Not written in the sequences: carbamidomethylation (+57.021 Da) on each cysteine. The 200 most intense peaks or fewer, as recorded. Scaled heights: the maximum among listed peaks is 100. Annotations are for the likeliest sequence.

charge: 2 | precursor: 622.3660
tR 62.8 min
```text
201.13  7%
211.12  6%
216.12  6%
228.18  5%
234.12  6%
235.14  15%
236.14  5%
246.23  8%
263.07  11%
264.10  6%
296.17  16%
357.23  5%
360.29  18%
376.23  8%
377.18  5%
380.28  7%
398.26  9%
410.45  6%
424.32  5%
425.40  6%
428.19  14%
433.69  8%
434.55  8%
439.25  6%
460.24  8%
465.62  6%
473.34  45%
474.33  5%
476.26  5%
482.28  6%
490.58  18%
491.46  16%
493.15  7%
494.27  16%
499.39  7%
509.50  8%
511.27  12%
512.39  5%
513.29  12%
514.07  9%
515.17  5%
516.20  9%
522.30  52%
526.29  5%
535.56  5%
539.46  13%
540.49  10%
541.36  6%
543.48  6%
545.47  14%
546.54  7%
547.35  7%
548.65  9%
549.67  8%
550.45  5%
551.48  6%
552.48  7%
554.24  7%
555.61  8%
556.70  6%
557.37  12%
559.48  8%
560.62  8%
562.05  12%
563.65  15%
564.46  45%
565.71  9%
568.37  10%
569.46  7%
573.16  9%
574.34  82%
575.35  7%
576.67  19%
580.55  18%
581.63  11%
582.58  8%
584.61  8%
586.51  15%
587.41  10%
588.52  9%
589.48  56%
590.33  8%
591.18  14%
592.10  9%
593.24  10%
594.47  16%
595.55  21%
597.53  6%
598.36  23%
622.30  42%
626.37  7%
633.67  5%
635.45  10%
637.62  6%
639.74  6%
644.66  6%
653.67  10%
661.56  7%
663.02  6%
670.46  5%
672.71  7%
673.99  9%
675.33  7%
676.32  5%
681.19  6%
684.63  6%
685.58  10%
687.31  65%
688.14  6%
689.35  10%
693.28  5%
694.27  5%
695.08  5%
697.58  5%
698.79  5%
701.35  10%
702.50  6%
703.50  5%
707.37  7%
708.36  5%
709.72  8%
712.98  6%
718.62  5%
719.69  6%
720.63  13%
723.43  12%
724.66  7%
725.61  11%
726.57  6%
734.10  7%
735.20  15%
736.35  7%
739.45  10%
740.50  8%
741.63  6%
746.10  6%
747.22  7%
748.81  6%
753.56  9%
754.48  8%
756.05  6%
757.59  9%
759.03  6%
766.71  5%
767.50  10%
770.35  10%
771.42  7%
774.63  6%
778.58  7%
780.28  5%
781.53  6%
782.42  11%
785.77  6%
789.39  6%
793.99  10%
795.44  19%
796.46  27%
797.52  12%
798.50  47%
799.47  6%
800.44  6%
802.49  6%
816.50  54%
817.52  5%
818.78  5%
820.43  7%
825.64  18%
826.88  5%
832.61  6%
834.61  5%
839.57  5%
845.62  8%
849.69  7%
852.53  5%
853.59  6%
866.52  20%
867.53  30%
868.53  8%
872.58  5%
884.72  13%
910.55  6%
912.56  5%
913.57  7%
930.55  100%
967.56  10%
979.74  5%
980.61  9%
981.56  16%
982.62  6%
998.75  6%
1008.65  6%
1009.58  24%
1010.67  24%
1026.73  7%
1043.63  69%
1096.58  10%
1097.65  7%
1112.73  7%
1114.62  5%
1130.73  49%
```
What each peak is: 246.23 = y2 +VK, 360.29 = y3 +N, 473.34 = y4 +L, 574.34 = y5 +T, 687.31 = y6 +L, 816.50 = y7 +T[+27.9949], 930.55 = y8 +N, 1043.63 = y9 +L, 522.30 = y9^2, 1130.73 = y10 +S, 201.13 = b2 +IS, 428.19 = b4 +LN, 912.56 = y8-H2O, 296.17 = b3-H2O, 866.52 = b8-H2O, 867.53 = b8-NH3, 981.56 = b9-NH3, 557.37 = b5 or y5-NH3, 474.33 = y4 13C, 575.35 = y5 13C, 688.14 = y6 13C, 817.52 = y7 13C, 868.53 = b8-NH3 13C, 982.62 = b9-NH3 13C
Assignment: ISLNT[+27.9949]LTLNVK
Confidence: 90%
Modifications: formylation on T5
Monoisotopic mass: 1242.7184 Da
Error: -0.7 ppm
Matched intensity: 30%
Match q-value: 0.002
Precursor neutral mass: 1242.717 Da

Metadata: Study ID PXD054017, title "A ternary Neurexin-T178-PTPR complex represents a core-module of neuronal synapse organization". Organisms in this study: Mus musculus and Rattus norvegicus. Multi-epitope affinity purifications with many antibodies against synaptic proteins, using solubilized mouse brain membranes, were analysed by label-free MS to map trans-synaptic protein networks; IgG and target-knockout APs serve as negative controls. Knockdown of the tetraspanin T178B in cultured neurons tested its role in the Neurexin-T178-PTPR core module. Recorded for this sample: material: brain membrane fraction; treatment: affinity purification with anti-TAFA2; method: Orbitrap Elite, CID top10. The enzyme used for digestion was trypsin. Peptides were fragmented with CID. Fragment m/z values are accurate only to about 0.5.